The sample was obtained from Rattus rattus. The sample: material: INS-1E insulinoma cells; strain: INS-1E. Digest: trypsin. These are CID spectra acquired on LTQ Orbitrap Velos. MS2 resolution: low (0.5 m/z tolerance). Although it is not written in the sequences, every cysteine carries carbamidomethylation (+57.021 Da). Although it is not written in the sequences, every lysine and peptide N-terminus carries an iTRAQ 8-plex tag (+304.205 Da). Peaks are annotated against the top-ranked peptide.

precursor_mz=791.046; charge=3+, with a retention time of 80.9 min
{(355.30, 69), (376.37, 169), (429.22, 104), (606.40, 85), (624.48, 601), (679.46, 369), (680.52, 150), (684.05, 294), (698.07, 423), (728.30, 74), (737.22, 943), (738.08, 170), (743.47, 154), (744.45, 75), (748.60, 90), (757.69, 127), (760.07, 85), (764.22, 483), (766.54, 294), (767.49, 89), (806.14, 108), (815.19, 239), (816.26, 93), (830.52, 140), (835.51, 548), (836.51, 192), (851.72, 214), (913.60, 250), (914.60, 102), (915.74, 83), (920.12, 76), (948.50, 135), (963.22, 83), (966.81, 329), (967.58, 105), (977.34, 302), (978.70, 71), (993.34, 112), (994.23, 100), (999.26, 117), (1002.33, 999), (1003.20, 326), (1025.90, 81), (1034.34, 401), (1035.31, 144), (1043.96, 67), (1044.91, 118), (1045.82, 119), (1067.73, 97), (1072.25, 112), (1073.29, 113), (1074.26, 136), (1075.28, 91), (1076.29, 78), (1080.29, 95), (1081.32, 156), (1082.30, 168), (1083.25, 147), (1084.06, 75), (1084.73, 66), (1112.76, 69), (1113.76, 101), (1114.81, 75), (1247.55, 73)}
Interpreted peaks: 743.47 y6, 830.52 y7 +S, 376.37 b1 +A, 606.40 b3 +TE, 1247.55 b8, 624.48 b8++, 698.07 b9++ +F, 815.19 b11++ +FS, 920.12 b13++ +PL, 1025.90 b15++ +NP, 806.14 b11-H2O++, 977.34 b14++ or y8, 744.45 y6 M+1
Proposed sequence: ATENDIYNFFSPLNPM(ox)R with a sodium ion in place of a proton (+21.982 Da); the site is not settled (confidence 30%); ATENDIYNFFSPLNP(ox)MR + a sodium ion in place of a proton (+21.982 Da) (site open) (confidence 5%)
Too few site-determining ions to place the modification firmly.
Observed mass: 2370.116 Da